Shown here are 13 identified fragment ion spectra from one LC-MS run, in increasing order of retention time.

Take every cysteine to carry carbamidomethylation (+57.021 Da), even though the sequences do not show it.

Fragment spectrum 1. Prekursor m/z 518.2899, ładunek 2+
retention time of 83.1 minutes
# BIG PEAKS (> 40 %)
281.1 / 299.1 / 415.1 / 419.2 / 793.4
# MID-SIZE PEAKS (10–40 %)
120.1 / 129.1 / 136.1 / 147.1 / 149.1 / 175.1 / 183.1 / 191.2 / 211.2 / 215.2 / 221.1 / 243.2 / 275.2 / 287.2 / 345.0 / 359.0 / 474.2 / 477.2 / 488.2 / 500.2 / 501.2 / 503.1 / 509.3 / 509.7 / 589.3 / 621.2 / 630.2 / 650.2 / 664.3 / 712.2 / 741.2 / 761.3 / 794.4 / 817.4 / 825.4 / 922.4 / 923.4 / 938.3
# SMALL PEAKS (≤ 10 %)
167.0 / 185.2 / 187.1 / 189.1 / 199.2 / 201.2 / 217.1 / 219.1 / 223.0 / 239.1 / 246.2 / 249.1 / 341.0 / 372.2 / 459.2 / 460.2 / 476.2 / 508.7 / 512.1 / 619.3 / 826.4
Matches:
1) LEEYLIQK - confident
Fragment assignments: 129.1: y1-18, 136.1: immonium Y, 147.1: y1, 215.2: a2, 243.2: b2, 275.2: y2, 372.2: b3, 501.2: y4, 509.3: p-18^2, 630.2: b5-18, 664.3: y5, 761.3: b6, 793.4: y6, 794.4: y6 M+1, 922.4: y7, 923.4: y7 M+1

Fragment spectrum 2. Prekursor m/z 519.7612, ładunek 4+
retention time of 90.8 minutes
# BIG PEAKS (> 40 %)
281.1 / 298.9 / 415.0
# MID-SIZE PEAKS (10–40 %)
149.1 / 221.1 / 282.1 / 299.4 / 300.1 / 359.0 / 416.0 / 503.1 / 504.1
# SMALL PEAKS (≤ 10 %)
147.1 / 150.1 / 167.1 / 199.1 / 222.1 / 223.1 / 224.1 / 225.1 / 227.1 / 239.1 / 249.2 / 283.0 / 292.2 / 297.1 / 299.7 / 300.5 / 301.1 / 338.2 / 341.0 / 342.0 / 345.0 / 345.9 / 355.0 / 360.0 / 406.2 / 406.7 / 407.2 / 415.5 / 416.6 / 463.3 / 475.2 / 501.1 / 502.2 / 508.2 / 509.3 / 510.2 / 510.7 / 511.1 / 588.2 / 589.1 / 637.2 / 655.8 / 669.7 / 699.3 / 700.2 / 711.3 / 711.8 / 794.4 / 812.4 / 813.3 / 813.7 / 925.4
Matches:
1) LLEHVEM[Oxidation]HGLYTEGLYR - probable
Fragment assignments: 199.1: a2, 227.1: b2, 503.1: b8^2, 508.2: y4, 509.3: y4 M+1

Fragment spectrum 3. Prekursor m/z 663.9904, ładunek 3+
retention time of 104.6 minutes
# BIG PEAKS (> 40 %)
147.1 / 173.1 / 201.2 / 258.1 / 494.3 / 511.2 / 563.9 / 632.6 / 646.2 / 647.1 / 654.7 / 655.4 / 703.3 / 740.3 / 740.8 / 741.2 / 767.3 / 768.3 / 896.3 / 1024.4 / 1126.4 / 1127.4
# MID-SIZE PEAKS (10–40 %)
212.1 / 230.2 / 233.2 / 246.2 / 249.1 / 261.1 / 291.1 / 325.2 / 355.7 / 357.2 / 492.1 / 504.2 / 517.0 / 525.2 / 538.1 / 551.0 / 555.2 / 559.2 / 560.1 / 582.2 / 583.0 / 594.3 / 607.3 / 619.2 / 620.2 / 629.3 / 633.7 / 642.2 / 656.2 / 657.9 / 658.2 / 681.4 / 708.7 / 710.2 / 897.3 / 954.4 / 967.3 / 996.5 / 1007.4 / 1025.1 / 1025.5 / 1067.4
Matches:
1) VSPNLPCVVQEGAM[Oxidation]VM[Oxidation]AR - probable
Fragment assignments: 246.2: y2, 355.7: y6^2, 492.1: y4, 504.2: y9-17^2 or y9-18^2, 511.2: b5, 657.9: p-18^3, 710.2: y6, 740.3: y13^2, 767.3: y7, 768.3: b7, 896.3: y8, 897.3: y8 M+1, 1024.4: y9

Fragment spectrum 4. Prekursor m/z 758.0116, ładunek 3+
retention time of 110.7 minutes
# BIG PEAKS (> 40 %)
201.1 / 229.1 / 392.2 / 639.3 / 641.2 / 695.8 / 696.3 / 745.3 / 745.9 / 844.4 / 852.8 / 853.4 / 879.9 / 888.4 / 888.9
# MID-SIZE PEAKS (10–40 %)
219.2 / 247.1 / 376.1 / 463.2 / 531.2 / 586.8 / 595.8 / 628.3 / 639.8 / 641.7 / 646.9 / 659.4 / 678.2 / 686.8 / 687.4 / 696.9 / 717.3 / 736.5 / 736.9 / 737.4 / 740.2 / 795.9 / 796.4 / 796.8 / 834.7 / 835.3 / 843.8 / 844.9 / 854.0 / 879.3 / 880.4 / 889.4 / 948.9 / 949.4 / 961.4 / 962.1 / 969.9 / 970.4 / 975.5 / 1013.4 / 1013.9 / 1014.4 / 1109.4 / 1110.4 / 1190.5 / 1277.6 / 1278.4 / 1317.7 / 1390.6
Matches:
1) M[Oxidation]VEEVFNNAIDCLSDEDKK - probable
Fragment assignments: 219.2: a2, 229.1: b2-18, 247.1: b2, 376.1: b3, 639.8: b11^2, 835.3: y14^2, 949.4: y16^2, 961.4: b8-18, 1013.9: y17^2, 1109.4: y9, 1110.4: y9 M+1, 1390.6: y12-17

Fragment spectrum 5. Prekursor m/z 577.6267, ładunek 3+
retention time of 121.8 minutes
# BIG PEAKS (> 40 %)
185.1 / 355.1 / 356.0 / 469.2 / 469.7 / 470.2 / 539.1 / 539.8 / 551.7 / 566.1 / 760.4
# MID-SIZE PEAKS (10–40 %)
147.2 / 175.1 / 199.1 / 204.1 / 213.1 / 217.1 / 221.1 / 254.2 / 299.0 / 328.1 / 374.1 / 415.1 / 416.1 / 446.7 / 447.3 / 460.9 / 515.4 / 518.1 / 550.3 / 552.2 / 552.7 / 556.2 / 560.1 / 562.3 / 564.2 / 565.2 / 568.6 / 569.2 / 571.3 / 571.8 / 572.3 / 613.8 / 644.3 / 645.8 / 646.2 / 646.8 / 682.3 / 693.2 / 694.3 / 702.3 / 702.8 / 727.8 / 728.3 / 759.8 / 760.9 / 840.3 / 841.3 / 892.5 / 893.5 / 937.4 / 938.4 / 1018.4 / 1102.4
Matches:
1) DPDINM[Oxidation]HPLFFALGK - probable
Fragment assignments: 147.2: y1, 185.1: a2, 204.1: y2, 213.1: b2, 328.1: b3, 446.7: y8^2, 469.2: b8^2, 515.4: y9^2, 571.8: p-18^3, 645.8: y11^2, 682.3: y6, 702.8: y12^2, 760.4: y13^2, 892.5: y8, 893.5: y8 M+1

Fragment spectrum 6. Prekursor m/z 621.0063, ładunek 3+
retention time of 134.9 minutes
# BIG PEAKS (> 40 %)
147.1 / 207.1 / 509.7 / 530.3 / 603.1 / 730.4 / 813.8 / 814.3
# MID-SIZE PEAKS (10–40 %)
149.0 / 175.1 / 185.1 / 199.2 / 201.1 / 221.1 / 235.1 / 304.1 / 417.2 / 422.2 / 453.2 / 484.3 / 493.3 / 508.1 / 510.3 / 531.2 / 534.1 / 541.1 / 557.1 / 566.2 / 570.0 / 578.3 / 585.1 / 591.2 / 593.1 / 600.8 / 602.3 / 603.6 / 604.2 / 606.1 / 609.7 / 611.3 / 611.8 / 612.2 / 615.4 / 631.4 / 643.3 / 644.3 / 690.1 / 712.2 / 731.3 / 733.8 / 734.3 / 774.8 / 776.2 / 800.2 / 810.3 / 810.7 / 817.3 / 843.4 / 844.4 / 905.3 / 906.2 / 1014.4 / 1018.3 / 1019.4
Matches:
1) SFCRPQELLSLLIER - confident
Fragment assignments: 175.1: y1, 207.1: a2, 235.1: b2, 304.1: y2, 417.2: y3, 422.2: y7^2, 453.2: b7^2, 509.7: b8^2, 530.3: y4, 531.2: y4 M+1, 566.2: b9^2, 600.8: b10-18^2, 609.7: b10^2, 643.3: y5, 644.3: y5 M+1, 730.4: y6, 731.3: y6 M+1, 733.8: y12^2, 776.2: b6, 813.8: y13^2, 843.4: y7, 844.4: y7 M+1, 905.3: b7, 906.2: b7 M+1, 1018.3: b8, 1019.4: b8 M+1

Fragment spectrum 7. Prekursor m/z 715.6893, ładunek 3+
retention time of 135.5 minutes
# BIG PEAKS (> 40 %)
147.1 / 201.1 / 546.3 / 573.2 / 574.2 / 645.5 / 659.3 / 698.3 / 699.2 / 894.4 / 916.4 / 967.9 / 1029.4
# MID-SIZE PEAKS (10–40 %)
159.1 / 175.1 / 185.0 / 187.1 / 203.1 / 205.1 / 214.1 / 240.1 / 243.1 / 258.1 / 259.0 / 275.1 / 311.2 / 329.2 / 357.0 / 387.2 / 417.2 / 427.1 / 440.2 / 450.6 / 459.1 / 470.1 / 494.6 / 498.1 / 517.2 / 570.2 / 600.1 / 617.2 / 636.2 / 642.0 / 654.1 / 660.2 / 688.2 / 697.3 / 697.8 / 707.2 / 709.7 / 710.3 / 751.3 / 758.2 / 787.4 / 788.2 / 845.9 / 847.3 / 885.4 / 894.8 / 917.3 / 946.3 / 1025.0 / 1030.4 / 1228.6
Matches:
1) EQALQEAM[Oxidation]AQLEQLELER - confident
Fragment assignments: 175.1: y1, 240.1: b2-18, 258.1: b2, 417.2: y3, 494.6: b9^2, 546.3: y4, 570.2: b5, 659.3: y5, 688.2: y11^2, 709.7: p-18^3, 787.4: y6, 916.4: y7, 1029.4: y8, 1030.4: y8 M+1, 1228.6: y10

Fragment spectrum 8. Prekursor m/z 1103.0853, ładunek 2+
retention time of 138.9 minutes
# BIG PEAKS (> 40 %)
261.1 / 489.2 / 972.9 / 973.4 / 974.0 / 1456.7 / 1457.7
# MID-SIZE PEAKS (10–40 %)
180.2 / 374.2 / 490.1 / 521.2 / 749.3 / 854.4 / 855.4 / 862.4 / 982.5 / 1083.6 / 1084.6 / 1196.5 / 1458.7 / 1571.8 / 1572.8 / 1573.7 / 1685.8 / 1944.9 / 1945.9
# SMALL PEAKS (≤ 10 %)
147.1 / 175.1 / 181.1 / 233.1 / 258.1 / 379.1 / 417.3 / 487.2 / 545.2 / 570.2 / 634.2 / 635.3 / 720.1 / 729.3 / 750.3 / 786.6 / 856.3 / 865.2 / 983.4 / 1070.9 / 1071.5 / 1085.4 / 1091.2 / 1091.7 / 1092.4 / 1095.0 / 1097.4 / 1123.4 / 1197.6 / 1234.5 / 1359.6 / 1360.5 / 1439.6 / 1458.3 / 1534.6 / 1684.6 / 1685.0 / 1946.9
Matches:
1) LM[Oxidation]PYLDPYITQPVIQIER - confident
Fragment assignments: 175.1: y1, 233.1: a2, 261.1: b2, 417.3: y3, 521.2: b4, 545.2: y4, 634.2: b5, 729.3: y12^2, 749.3: b6, 750.3: b6 M+1, 786.6: y13^2, 854.4: y7, 855.4: y7 M+1, 973.4: y16^2, 982.5: y8, 983.4: y8 M+1, 1083.6: y9, 1084.6: y9 M+1, 1196.5: y10, 1197.6: y10 M+1, 1359.6: y11, 1360.5: y11 M+1, 1456.7: y12, 1457.7: y12 M+1, 1571.8: y13, 1572.8: y13 M+1, 1685.0: y14, 1944.9: y16, 1945.9: y16 M+1

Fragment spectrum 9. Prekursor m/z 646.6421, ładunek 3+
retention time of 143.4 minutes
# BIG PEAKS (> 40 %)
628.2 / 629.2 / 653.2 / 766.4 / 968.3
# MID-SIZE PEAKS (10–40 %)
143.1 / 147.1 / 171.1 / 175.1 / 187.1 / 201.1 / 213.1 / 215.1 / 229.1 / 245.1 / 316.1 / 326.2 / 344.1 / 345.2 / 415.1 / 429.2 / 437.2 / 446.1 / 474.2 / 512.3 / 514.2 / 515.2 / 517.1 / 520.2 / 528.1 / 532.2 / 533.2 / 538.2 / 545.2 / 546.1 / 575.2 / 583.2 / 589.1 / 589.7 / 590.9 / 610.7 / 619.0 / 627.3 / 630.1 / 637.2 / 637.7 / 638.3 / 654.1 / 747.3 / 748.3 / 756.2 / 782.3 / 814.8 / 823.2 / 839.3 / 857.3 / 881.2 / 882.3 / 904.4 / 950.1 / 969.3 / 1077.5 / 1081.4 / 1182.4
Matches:
1) AVEDVLETLSDIDEM[Oxidation]SR - confident
Fragment assignments: 143.1: a2, 171.1: b2, 175.1: y1, 245.1: y2-17, 415.1: b4, 429.2: b8^2, 514.2: b5, 515.2: b5 M+1, 520.2: y4-18 or b10-18^2, 532.2: y9-18^2, 538.2: y4, 627.3: b6, 653.2: y5, 654.1: y5 M+1, 756.2: b7, 766.4: y6, 839.3: b8-18 or b15^2, 857.3: b8, 881.2: y7, 968.3: y8, 969.3: y8 M+1, 1081.4: y9, 1182.4: y10

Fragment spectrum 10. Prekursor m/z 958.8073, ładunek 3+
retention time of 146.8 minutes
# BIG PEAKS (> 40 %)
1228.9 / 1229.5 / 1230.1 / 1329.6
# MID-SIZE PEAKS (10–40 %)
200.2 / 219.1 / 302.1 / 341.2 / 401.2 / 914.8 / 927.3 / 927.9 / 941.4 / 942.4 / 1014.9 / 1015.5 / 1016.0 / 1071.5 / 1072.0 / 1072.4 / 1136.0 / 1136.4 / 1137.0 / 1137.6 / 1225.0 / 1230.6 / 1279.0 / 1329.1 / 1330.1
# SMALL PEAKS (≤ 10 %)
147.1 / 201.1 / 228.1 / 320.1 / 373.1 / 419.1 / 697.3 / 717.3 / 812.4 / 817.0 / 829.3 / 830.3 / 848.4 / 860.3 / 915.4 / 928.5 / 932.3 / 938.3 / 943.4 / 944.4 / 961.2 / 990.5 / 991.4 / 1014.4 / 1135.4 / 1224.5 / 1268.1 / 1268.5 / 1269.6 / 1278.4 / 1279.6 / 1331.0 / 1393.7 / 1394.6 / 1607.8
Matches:
1) AM[Oxidation]TVWELISSEYFTEEQRQELLR - probable
Fragment assignments: 219.1: b2, 302.1: b3-18, 320.1: b3, 401.2: y3, 419.1: b4, 914.8: y14^2, 1014.9: y16^2, 1071.5: y8, 1136.0: y18^2, 1228.9: y19^2, 1278.4: y20^2, 1329.1: y21^2

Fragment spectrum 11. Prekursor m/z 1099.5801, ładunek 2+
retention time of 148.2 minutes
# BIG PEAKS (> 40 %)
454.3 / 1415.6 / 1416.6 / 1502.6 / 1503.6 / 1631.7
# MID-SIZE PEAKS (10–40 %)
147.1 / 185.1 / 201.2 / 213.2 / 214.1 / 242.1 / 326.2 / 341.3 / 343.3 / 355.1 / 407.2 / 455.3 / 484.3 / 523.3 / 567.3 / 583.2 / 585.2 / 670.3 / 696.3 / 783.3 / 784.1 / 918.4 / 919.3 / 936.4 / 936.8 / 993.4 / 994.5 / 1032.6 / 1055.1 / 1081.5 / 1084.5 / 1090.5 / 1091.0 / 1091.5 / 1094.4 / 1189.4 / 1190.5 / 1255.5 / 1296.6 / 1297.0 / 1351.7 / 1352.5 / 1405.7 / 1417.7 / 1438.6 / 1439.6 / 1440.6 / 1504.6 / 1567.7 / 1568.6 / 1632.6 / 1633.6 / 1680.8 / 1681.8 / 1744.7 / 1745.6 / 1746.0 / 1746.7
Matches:
1) VILQLESPESALSM[Oxidation]YNFLK - confident
Fragment assignments: 147.1: y1, 185.1: a2, 213.2: b2, 242.1: y2-18, 326.2: b3, 407.2: y3, 454.3: b4, 455.3: b4 M+1, 567.3: b5, 696.3: b6, 783.3: b7, 918.4: y7, 919.3: y7 M+1, 993.4: y17^2, 1084.5: y9-18, 1090.5: p-18^2, 1189.4: y10, 1415.6: y12, 1416.6: y12 M+1, 1502.6: y13, 1503.6: y13 M+1, 1631.7: y14, 1632.6: y14 M+1, 1744.7: y15

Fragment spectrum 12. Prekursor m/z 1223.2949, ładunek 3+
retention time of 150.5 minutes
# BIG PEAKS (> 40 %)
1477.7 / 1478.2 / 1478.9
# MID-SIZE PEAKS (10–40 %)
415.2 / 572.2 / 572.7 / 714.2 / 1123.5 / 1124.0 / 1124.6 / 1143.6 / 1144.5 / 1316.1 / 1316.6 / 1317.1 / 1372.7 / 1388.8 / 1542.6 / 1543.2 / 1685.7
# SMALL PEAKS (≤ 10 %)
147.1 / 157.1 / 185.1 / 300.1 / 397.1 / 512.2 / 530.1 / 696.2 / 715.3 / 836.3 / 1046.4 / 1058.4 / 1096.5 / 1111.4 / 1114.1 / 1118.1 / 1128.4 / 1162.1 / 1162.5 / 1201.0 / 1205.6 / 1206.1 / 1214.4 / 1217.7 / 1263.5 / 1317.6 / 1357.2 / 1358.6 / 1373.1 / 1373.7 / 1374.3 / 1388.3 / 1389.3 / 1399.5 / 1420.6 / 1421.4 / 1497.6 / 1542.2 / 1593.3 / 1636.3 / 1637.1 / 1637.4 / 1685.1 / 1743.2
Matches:
1) ALDPSTEPLIFQQLEIDHYVGSAPPLPEGPPPSR - probable
Fragment assignments: 185.1: b2, 300.1: b3, 397.1: b4, 572.2: y11^2, 696.2: b7-18, 714.2: b7, 715.3: b7 M+1, 836.3: y8, 1046.4: y10, 1124.0: y31^3, 1143.6: y11, 1144.5: y11 M+1, 1162.1: y32^3, 1214.4: y12, 1316.6: y24^2, 1358.6: y14, 1372.7: y25^2, 1478.2: y27^2, 1542.6: y28^2, 1636.3: y30^2, 1685.1: y31^2

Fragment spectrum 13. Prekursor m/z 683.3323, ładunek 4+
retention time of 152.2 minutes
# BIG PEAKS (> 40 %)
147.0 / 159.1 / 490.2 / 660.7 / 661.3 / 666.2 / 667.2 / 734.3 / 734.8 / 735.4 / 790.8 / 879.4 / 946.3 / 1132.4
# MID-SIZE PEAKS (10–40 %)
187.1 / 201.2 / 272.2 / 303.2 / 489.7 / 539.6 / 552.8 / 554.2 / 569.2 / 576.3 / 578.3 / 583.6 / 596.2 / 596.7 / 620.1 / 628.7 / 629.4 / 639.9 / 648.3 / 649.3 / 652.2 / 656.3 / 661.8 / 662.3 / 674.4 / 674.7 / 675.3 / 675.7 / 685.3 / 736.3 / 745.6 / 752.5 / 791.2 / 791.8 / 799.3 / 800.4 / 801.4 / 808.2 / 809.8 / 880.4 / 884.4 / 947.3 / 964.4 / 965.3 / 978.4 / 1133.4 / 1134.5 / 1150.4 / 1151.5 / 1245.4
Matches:
1) EGDDRPFFWLFENVVAM[Oxidation]GVSDKR - confident
Fragment assignments: 159.1: immonium W, 187.1: b2, 303.2: y2, 489.7: y9^2, 596.7: y11^2, 660.7: y12^2, 661.3: y6, 734.3: y13^2, 790.8: y14^2, 799.3: b7-18, 800.4: b7-18 M+1, 808.2: y7, 879.4: y8, 880.4: y8 M+1, 884.4: y15^2, 964.4: b8, 965.3: b8 M+1, 978.4: y9, 1150.4: b9

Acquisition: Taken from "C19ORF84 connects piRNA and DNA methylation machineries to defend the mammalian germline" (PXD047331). Organism: Mus musculus. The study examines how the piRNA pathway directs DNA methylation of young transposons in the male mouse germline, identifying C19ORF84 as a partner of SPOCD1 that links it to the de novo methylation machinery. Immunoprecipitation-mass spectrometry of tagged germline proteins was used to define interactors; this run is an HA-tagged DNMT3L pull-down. Protein digestion was performed with trypsin. The instrument in this experiment was Orbitrap Fusion Lumos; ions were fragmented by HCD. Fragment masses are of low resolution, good to about 0.5 m/z.